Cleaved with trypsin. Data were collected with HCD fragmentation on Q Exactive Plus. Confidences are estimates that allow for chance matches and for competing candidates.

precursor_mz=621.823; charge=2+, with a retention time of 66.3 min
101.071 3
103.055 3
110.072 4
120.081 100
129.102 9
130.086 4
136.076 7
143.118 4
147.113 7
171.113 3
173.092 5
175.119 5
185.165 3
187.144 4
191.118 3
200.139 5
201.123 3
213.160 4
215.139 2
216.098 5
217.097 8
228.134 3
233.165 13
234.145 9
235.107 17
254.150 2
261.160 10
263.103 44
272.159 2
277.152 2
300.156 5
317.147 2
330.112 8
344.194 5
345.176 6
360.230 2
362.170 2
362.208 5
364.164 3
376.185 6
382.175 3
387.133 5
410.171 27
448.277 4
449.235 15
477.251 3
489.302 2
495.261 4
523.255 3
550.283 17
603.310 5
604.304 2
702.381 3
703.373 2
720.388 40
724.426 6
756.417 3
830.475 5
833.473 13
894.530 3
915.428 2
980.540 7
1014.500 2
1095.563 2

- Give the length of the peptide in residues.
  Length: 11 residues.

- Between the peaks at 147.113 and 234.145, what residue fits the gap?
  That is a gap of 87.032, so it matches serine (S) (residue mass 87.032).

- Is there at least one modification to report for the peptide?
  Modifications to report: none.

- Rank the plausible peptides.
  FDFLVATSQSK [99%]

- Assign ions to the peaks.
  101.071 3 imm Q
103.055 3 ?
110.072 4 ?
120.081 100 imm F
129.102 9 y1-H2O+
130.086 4 y1-NH3+
136.076 7 ?
143.118 4 internal VA-CO
147.113 7 y1+
171.113 3 internal VA
173.092 5 internal AT
175.119 5 ?
185.165 3 internal LV-CO
187.144 4 ?
191.118 3 ?
200.139 5 ?
201.123 3 ?
213.160 4 internal LV
215.139 2 ?
216.098 5 internal SQ
217.097 8 ?
228.134 3 ?
233.165 13 internal FL-CO
234.145 9 y2+
235.107 17 a2+
254.150 2 internal VAT-H2O
261.160 10 internal FL
263.103 44 b2+
272.159 2 internal VAT
277.152 2 ?
300.156 5 ?
317.147 2 internal TSQ
330.112 8 ?
344.194 5 y3-H2O+
345.176 6 y3-NH3+
360.230 2 internal FLV
362.170 2 ?
362.208 5 ?
364.164 3 ?
376.185 6 internal DFL
382.175 3 a3+
387.133 5 ?
410.171 27 b3+
448.277 4 ?
449.235 15 y4+
477.251 3 ?
489.302 2 ?
495.261 4 a4+
523.255 3 b4+
550.283 17 y5+
603.310 5 y6-H2O+
604.304 2 ?
702.381 3 y7-H2O+
703.373 2 ?
720.388 40 y7+
724.426 6 ?
756.417 3 ?
830.475 5 ?
833.473 13 y8+
894.530 3 ?
915.428 2 ?
980.540 7 y9+
1014.500 2 ?
1095.563 2 y10+

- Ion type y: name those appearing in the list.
  y1, y2, y4, y5, y7, y8, y9 and y10.